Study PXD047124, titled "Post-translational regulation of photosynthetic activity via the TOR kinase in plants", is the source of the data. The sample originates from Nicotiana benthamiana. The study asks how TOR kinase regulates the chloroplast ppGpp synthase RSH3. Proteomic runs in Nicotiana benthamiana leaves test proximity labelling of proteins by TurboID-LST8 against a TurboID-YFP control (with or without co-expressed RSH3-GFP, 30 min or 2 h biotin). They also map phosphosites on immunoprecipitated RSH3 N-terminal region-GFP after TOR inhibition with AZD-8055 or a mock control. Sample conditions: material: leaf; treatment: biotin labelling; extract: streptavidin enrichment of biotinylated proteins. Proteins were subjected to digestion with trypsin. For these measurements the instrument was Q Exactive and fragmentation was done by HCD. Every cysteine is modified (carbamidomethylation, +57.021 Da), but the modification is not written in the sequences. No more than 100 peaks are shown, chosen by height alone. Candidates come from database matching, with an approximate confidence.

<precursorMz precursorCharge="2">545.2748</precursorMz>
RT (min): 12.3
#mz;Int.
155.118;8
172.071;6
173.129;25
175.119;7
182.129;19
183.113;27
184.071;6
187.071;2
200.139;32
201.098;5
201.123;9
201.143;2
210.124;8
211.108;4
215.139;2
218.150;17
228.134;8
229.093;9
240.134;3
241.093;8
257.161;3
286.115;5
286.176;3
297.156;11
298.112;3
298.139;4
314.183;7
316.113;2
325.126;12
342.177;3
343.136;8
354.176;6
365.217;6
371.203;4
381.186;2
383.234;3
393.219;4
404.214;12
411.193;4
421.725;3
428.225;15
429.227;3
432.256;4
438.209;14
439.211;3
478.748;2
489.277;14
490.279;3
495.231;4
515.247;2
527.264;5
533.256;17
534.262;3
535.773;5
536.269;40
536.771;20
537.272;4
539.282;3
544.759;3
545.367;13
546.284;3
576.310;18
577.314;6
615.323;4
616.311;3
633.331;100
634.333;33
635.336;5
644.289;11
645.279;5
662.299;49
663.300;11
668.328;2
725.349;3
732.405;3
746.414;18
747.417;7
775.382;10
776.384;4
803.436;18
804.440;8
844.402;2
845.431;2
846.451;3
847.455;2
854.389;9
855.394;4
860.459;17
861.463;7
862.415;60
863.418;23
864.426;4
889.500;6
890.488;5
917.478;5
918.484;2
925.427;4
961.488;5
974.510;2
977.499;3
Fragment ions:
- 200.139: a2
- 201.123: y2-NH3
- 201.143: a2 isotope
- 210.124: b2-H2O
- 211.108: b2-NH3
- 218.150: y2
- 228.134: b2
- 297.156: b3-H2O
- 298.139: b3-NH3
- 316.113: internal EEG
- 404.214: y4
- 515.247: y5-H2O
- 533.256: y5
- 534.262: y5 isotope
- 536.269: parent-H2O^2
- 536.771: parent-H2O^2 isotope
- 537.272: parent-H2O^2 2nd isotope
- 539.282: b5-H2O
- 644.289: y6-H2O
- 662.299: y6
- 663.300: y6 isotope
- 668.328: b6-H2O
- 725.349: b7-H2O
- 775.382: y7
- 776.384: y7 isotope
- 844.402: y8-H2O
- 854.389: b8-H2O
- 855.394: b8-H2O isotope
- 862.415: y8
- 863.418: y8 isotope
- 864.426: y8 2nd isotope
- 925.427: b9-H2O
- 961.488: y9
Rank 1: QVSIEEGEAK [high, 99%]
Mods: none
Mass error: +0.1 ppm
Share of listed intensity explained: 41%
Bonds covered: 7 of 9
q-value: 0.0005
Order taken from the database: G7-E8, A9-K10